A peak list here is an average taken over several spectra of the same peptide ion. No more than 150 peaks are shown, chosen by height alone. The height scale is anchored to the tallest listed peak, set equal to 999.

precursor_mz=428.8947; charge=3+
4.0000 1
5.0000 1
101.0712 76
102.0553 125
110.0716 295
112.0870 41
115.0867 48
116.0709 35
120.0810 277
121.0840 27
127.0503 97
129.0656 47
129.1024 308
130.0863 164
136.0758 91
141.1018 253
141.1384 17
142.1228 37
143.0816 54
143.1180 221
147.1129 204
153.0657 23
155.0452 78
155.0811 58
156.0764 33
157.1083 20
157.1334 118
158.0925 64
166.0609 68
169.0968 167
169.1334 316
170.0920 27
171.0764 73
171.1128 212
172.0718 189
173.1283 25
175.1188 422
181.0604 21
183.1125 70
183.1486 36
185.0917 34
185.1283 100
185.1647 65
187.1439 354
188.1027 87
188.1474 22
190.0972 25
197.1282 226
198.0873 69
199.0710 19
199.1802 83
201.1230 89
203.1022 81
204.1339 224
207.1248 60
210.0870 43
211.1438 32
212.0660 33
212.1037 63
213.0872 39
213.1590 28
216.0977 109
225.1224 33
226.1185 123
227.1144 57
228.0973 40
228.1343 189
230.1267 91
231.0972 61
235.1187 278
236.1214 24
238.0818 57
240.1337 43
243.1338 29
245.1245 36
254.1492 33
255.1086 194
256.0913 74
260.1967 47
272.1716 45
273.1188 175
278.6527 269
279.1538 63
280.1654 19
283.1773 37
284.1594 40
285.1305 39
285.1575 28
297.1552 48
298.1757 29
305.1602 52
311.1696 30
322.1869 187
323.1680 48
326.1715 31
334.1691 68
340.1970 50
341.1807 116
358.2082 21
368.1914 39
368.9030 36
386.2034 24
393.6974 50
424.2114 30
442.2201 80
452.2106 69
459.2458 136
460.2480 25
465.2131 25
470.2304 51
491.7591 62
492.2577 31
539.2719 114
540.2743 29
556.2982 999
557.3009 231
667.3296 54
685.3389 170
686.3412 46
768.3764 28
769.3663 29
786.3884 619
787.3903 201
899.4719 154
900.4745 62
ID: LGNTLTEPHFR 99%
Formula: C57H89N17O17; Calculated mass: 1283.6622 Da
Peak assignments: [(102.06, "imm(E)"), (110.07, "imm(H)"), (112.09, "imm(R-17)"), (120.08, "imm(F)"), (121.08, "imm(F) M+1"), (143.12, "a2"), (157.11, "y1-18"), (158.09, "y1-17"), (171.11, "b2"), (172.07, "int. GN"), (175.12, "y1"), (188.10, "int. NT-28"), (198.09, "int. NT-18"), (203.10, "int. TE-28"), (207.12, "int. PH-28"), (213.09, "int. TE-18"), (216.10, "int. NT"), (230.13, "y3^2+"), (231.10, "int. TE"), (235.12, "int. PH"), (236.12, "int. PH M+1"), (255.11, "int. GNT-18"), (273.12, "int. GNT"), (278.65, "y4^2+"), (279.15, "y4^2+ M+1"), (285.13, "int. HF"), (285.16, "b3"), (305.16, "y2-17"), (322.19, "y2"), (334.17, "y5-18^2+"), (358.21, "a4"), (368.19, "b4-18"), (386.20, "b4"), (393.70, "y6^2+"), (442.22, "y3-17"), (459.25, "y3"), (460.25, "y3 M+1"), (465.21, "int. TEPH"), (491.76, "y8-18^2+"), (492.26, "y8-18^2+ M+1"), (539.27, "y4-17"), (540.27, "y4-17 M+1"), (556.30, "y4"), (557.30, "y4 M+1"), (667.33, "y5-18"), (685.34, "y5"), (686.34, "y5 M+1"), (768.38, "y6-18"), (769.37, "y6-17"), (786.39, "y6"), (787.39, "y6 M+1"), (899.47, "y7"), (900.47, "y7 M+1")]

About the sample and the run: Sample source (organism): Escherichia coli. Fragmentation was carried out by HCD.